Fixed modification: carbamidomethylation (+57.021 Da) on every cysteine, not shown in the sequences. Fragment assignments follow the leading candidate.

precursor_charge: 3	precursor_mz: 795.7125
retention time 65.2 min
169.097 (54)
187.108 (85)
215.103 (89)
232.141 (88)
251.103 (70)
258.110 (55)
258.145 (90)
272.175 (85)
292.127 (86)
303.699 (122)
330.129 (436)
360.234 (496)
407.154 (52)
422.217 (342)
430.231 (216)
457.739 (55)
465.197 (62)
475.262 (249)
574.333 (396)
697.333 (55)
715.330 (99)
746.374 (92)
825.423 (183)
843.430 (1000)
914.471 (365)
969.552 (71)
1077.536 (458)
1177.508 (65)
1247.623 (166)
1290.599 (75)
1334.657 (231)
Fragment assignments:
  843.430 y_8
  360.234 y_3
  1077.536 y_10
  330.129 b_3
  574.333 y_5
  914.471 y_9
  422.217 y_8++
  475.262 y_4
  1334.657 y_13
  825.423 y_8-H2O
  1247.623 y_12
  746.374 y_7
  258.145 internal ISG
  215.103 b_2
  292.127 internal YQ
  187.108 a_2
  1290.599 b_12-H2O
  1177.508 b_11-H2O
  258.110 internal QE
  457.739 y_9++
  169.097 internal AP
  407.154 internal DYQ
Leading candidate: VDDYQETSISGIYAPGDVN[+0.9840]GRK (confidence 99%)
Formula: C102H157N27O39
Backbone bonds with an ion: 11 of 21
Taxon: Streptococcus mutans
Measured neutral mass: 2384.116 Da

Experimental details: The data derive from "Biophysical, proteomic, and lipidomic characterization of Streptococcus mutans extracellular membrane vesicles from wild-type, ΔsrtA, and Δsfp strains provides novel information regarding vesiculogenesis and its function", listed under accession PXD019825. This sample is of Streptococcus mutans serotype C origin. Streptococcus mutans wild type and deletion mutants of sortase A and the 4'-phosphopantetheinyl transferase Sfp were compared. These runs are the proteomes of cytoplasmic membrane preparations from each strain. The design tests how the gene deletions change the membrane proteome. Recorded for this sample: material: cytoplasmic membrane; medium: Terleckyj defined medium; genotype: srtA deletion. Proteolysis was carried out with trypsin. Note that the instrument was Q Exactive HF.